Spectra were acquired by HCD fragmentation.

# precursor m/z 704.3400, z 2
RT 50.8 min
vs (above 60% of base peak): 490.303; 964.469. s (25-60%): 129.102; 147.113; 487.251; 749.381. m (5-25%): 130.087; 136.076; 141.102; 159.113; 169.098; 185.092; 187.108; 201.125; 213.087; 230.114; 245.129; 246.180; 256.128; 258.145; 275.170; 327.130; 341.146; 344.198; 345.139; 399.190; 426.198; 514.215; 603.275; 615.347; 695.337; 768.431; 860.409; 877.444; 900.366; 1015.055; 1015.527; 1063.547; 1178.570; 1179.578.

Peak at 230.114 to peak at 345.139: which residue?
Observed 115.025, residue mass 115.027, matched to aspartate (D).

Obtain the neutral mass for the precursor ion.
1406.665 Da, from (m/z − 1.00728) × 2.

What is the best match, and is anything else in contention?
1) QTDVSQGSDPFVK: almost certain

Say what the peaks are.
490.303 y(4)
964.469 y(9)
749.381 y(7)
147.113 y(1)
129.102 y(1)-H2O
695.337 p-H2O²⁺
187.108 int. VS
900.366 b(9)-H2O
1063.547 y(10)
159.113 int. VS-CO
246.180 y(2)
230.114 b(2)
130.087 y(1)-NH3
860.409 y(8)-NH3
245.129 int. PF
877.444 y(8)
327.130 b(3)-H2O
345.139 b(3)
213.087 b(2)-NH3
514.215 b(5)-NH3
1179.578 y(11) M+1
169.098 int. VS-H2O
1178.570 y(11)
426.198 b(4)-H2O
344.198 int. PFV

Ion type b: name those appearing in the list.
b2 and b3.

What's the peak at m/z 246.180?
Assignment for m/z 246.180: y(2), i.e. the last 2 residues (VK), charge 1+.